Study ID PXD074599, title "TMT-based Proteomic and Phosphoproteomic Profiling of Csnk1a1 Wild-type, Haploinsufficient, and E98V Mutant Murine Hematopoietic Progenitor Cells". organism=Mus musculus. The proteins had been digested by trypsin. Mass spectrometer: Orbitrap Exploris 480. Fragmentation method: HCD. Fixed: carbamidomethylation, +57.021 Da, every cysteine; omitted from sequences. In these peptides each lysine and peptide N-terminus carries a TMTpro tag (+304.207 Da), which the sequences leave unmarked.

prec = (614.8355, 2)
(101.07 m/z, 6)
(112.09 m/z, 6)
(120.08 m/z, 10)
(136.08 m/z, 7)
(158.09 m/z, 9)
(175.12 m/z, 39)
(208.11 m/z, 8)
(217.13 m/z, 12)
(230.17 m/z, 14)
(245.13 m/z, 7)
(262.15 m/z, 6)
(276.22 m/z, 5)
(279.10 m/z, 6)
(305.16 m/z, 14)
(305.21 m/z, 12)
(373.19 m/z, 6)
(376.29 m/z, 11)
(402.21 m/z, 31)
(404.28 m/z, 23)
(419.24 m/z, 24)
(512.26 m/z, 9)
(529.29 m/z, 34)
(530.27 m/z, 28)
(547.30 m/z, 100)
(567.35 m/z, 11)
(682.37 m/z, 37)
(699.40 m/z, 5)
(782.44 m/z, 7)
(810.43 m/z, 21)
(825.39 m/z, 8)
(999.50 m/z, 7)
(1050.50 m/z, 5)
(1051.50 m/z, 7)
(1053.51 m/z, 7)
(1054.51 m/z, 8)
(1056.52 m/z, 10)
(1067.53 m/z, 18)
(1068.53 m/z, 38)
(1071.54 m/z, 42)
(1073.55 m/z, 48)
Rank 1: VYDQPFR (95%)
PTMs: only the fixed ones; Elemental formula: C51[13C]7H86N12[15N]2O15; Calculated mass: 1227.6573 Da; Share of listed intensity explained: 66%; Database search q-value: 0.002; Source protein: CST complex subunit STN1 (Stn1, Q8K2X3); Position in protein: 187-193; Protein's organism: Mus musculus; Order not fixed by the main ion series: P5-F6
Matched peaks:
* 101.07 = immonium Q
* 112.09 = immonium R-17
* 120.08 = immonium F
* 136.08 = immonium Y
* 158.09 = y1-17
* 175.12 = y1
* 217.13 = int. PF-28
* 245.13 = int. PF
* 279.10 = int. YD
* 305.16 = y2-17
* 305.21 = cleaved tag
* 373.19 = int. QPF
* 376.29 = a1
* 402.21 = y3-17
* 404.28 = b1
* 419.24 = y3
* 529.29 = y4-18
* 530.27 = y4-17
* 547.30 = y4
* 567.35 = b2
* 682.37 = b3
* 782.44 = a4
* 810.43 = b4
* 825.39 = y6